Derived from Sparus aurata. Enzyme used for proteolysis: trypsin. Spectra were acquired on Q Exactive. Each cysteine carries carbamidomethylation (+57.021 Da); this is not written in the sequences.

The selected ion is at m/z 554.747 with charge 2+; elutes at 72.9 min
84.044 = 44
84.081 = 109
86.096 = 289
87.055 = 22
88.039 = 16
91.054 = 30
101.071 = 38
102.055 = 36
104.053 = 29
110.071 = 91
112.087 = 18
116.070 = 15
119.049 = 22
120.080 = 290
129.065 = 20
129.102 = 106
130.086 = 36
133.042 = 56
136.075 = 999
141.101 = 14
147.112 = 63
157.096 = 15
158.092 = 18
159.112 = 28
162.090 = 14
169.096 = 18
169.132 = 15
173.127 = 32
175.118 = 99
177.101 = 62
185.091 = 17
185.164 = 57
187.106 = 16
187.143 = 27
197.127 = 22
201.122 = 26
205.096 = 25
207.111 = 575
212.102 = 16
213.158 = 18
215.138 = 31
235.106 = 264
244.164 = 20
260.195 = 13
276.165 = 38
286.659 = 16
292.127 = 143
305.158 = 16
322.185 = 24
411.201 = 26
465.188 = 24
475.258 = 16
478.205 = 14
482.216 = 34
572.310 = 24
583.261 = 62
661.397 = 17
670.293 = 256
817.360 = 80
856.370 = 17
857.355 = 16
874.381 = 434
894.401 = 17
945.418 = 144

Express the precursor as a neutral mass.
By the relation M = (m/z − 1.00728) × 2, M is 1107.479 Da.

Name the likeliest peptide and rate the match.
  YAGFSTCFR | 0.99

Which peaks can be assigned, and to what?
immonium Y 136.08; a2 207.11; y7 874.38; immonium F 120.08; b2 235.11; y5 670.29; y8 945.42; b3 292.13; y1 175.12; y6 817.36; y4 583.26; int. GF-CO 177.10; immonium C(cam) 133.04; int. AG-CO 101.07; y3 482.22; int. GF 205.10; y2 322.19; y3-NH3 465.19; int. AG 129.07; immonium R-NH3 112.09; y1-NH3 158.09; y7-H2O 856.37; y2-NH3 305.16; y7-NH3 857.36

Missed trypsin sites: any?
None.